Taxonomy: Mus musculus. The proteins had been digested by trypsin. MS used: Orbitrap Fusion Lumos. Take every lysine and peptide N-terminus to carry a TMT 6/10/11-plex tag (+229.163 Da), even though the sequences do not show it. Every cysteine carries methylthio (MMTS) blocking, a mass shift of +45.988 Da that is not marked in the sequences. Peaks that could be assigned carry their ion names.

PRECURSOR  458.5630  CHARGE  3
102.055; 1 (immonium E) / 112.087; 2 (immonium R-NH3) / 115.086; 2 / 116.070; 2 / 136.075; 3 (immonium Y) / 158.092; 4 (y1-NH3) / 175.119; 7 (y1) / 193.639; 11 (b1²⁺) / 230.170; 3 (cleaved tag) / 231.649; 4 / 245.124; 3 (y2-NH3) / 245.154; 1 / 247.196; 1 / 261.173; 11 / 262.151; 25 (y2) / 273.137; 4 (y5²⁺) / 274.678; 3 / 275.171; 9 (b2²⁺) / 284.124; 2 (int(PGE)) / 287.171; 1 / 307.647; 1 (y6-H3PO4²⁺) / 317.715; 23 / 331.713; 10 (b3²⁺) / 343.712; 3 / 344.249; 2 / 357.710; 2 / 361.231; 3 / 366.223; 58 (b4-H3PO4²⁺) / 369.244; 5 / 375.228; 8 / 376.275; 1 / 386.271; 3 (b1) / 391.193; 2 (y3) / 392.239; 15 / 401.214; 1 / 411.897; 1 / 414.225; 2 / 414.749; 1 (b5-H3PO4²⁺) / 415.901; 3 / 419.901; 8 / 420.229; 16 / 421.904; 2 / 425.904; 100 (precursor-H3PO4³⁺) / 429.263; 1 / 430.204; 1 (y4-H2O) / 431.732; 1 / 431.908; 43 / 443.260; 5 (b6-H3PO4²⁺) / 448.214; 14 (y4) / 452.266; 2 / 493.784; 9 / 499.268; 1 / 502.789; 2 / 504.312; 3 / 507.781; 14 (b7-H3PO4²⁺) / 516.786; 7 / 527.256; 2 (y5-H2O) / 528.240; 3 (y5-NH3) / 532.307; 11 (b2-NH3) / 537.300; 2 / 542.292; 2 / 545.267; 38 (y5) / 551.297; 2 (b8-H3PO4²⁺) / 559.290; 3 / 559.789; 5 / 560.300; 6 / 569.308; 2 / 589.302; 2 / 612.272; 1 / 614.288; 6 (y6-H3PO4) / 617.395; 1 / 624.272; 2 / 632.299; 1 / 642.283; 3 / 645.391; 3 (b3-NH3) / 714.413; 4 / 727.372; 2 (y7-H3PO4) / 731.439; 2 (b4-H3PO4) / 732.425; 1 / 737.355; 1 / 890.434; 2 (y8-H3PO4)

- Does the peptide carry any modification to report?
  Yes, it carries phosphorylation on S4.

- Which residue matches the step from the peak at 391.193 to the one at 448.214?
  Taking the difference yields 57.021, in agreement with glycine (G), residue mass 57.021.

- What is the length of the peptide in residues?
  Its length is 9 residues.

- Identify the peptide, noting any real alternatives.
    RYLS(ph)PGESR (very strong)